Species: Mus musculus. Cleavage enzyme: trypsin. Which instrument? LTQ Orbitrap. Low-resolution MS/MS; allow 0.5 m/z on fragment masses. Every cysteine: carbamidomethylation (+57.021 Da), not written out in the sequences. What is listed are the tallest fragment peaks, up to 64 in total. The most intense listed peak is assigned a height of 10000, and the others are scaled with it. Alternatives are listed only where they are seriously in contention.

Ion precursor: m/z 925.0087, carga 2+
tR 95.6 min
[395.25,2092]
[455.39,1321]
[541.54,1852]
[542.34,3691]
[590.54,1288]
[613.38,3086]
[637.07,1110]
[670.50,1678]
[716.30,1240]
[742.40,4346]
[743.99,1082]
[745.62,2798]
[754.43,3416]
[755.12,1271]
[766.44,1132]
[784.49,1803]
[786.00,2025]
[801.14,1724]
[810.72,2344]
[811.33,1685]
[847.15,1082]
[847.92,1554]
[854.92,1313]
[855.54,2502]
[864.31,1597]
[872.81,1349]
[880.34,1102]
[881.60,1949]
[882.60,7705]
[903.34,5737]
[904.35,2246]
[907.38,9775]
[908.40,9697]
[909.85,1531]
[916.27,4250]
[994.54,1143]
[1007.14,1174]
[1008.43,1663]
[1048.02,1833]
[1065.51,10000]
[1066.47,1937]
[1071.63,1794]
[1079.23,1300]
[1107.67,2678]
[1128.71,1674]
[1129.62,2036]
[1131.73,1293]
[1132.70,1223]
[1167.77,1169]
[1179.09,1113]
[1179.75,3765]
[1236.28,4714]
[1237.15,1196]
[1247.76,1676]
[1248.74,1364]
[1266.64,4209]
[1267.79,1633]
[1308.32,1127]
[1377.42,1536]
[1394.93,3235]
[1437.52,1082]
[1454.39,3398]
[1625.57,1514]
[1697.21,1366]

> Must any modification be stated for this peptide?
Yes - a heavy SILAC label on K17.

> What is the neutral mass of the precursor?
Computed: 1848.003 Da. Method: (m/z − 1.00728) × 2.

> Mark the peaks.
395.25 -> y(4) | 455.39 -> b(4) | 542.34 -> y(5) | 590.54 -> y(11) 2+ | 613.38 -> y(6) | 670.50 -> b(6) | 742.40 -> y(7) | 754.43 -> y(14) 2+ | 766.44 -> b(7)-H2O | 784.49 -> b(7) | 855.54 -> y(8) | 881.60 -> b(8) | 916.27 -> precursor-H2O 2+ | 994.54 -> b(9) | 1065.51 -> y(10) | 1066.47 -> y(10) 13C | 1107.67 -> b(10) | 1179.75 -> y(11) | 1266.64 -> y(12) | 1267.79 -> y(12) 13C | 1394.93 -> y(13)

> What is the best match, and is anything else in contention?
DIILQSNPLLEAFGNAK[Label:13C(6)] (99%)

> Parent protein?
Unconventional myosin-If (Myo1f, P70248), residues 142 to 158; it is shared, with other genes numbering 1.

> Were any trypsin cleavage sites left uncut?
Zero missed sites.

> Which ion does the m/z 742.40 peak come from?
Peak m/z 742.40 -> y(7): the last 7 residues (EAFGNAK), charge 1+.